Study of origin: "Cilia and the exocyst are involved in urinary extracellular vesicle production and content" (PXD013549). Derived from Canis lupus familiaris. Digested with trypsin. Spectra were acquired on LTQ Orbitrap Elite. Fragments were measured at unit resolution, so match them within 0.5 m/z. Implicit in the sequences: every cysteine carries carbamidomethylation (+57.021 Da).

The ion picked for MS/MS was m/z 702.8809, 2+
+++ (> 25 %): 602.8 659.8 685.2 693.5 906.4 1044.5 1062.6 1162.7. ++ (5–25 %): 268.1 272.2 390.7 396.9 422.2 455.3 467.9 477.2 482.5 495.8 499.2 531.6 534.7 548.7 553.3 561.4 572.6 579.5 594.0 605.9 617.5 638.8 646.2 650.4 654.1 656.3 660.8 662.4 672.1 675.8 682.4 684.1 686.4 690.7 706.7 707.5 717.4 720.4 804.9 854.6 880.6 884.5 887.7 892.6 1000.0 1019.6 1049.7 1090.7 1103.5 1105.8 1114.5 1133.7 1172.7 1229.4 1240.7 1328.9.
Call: TNVAIFSELSAPR (high, 99%)
Mods: none | Elemental formula: C62H101N17O20 | Theoretical neutral mass: 1403.7409 Da | Precursor error: +4.5 ppm | Explained intensity: 34% | Protein: G protein-coupled receptor class C group 5 member A (GPRC5A, A0A8C0RLU4) | Species: Canis lupus
Labelled peaks: p-18(2+) (693.5) | y(8) (906.4) | b(10)-18 (1044.5) | b(10) (1062.6) | y(6) (672.1) | b(5) (499.2) | y(2) (272.2) | b(11) (1133.7) | b(6) (646.2) | y(10) (1090.7) | y(9) (1019.6)